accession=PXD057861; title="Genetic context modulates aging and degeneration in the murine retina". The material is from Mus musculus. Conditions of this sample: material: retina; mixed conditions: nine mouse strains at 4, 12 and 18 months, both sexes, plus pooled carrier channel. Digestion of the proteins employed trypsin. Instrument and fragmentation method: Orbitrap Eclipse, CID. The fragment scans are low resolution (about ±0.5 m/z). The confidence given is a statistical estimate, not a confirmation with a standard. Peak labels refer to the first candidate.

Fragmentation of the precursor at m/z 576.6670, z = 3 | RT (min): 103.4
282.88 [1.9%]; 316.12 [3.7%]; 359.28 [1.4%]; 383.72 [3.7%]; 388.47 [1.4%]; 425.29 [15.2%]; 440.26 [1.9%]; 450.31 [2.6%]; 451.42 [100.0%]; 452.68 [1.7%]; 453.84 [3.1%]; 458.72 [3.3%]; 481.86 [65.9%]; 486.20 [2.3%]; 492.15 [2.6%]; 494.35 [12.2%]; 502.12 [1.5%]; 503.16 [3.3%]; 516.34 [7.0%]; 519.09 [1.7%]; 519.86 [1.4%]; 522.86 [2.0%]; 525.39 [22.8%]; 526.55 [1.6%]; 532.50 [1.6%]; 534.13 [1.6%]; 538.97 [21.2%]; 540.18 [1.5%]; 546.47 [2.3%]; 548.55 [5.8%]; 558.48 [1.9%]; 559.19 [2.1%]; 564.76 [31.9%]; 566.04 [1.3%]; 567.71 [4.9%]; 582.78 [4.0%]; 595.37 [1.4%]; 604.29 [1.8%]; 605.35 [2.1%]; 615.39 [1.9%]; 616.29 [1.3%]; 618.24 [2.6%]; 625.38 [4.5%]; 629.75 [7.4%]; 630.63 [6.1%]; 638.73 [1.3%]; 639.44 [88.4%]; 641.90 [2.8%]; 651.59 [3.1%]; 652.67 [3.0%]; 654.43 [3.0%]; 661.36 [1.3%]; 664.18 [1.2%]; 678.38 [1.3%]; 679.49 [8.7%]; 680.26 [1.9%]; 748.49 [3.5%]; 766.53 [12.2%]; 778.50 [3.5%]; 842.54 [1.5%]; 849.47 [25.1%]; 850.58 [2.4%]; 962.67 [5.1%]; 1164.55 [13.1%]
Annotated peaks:
m/z 451.42: y1
m/z 679.49: y3
m/z 766.53: y4
m/z 383.72: y4(2+)
m/z 778.50: b3
m/z 849.47: b4
m/z 425.29: b4(2+)
m/z 962.67: b5
m/z 481.86: b5(2+)
m/z 525.39: b6(2+)
m/z 1164.55: b7
m/z 582.78: b7(2+)
m/z 639.44: b8(2+)
m/z 546.47: y2-18
m/z 748.49: y4-18
m/z 516.34: b6-18(2+)
m/z 850.58: b4 13C
Peptide: [TMTpro]-YFYAISDIK[TMTpro] [firm, 99%]
Precursor error: +0.0 ppm
Bond coverage: 6 of 8
Protein match: Netrin-G1 (Ntng1, Q8R4G0)
Precursor neutral mass: 1726.979 Da